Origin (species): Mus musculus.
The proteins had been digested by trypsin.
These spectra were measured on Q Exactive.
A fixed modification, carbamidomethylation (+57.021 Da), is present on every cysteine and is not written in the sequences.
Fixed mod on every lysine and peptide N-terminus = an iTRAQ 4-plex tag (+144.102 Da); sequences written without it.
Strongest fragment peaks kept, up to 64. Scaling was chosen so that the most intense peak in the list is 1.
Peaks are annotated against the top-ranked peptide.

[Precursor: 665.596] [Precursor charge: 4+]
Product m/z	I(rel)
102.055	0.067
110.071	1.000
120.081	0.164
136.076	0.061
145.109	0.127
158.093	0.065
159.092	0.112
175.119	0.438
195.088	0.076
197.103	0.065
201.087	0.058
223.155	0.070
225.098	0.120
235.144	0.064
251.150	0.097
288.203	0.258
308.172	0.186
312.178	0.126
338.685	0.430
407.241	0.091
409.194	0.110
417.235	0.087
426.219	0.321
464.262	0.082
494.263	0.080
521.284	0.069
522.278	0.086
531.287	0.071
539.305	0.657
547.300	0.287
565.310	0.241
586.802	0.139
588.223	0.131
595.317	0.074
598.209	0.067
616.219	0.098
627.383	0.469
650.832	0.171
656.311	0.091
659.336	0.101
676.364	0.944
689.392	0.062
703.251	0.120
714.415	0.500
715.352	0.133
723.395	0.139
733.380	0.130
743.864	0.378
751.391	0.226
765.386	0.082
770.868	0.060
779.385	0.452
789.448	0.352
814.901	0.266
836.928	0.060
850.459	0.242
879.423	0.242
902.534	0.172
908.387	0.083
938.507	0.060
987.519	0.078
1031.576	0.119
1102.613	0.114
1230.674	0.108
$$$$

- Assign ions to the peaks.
  175.119 y1 +R; 312.178 y2 +H; 426.219 y3 +N; 539.305 y4 +L; 676.364 y5 +H; 338.685 y5++; 789.448 y6 +I; 902.534 y7 +L; 1031.576 y8 +E; 1102.613 y9 +A; 1230.674 y11 +GA; 836.928 y15++; 308.172 b1 +Y; 407.241 b2 +V; 464.262 b3 +G; 565.310 b4 +T; 751.391 b5 +W; 850.459 b6 +V; 987.519 b7 +H; 494.263 b7++; 586.802 b9++ +GQ; 650.832 b10++ +Q; 715.352 b11++ +E; 743.864 b12++ +G; 779.385 b13++ +A; 814.901 b14++ +A; 879.423 b15++ +E; 158.093 y1-NH3; 409.194 y3-NH3; 522.278 y4-NH3; 659.336 y5-NH3; 547.300 b4-H2O; 733.380 b5-H2O; 770.868 b13-NH3++; 723.395 a5; 195.088 int(HG); 201.087 int(AE); 223.155 int(IH-CO); 251.150 int(IH); 102.055 imm E; 110.071 imm H; 136.076 imm Y; 159.092 imm W; 145.109 cleaved tag

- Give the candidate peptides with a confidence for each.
  1. YVGTWVHGQQEGAAELIHLNHR (prob. 99%)

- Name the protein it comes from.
  Radial spoke head 1 homolog (Rsph1, Q8VIG3), residues 137 to 158.

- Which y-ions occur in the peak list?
  y1, y2, y3, y4, y5, y6, y7, y8, y9, y11 and y15.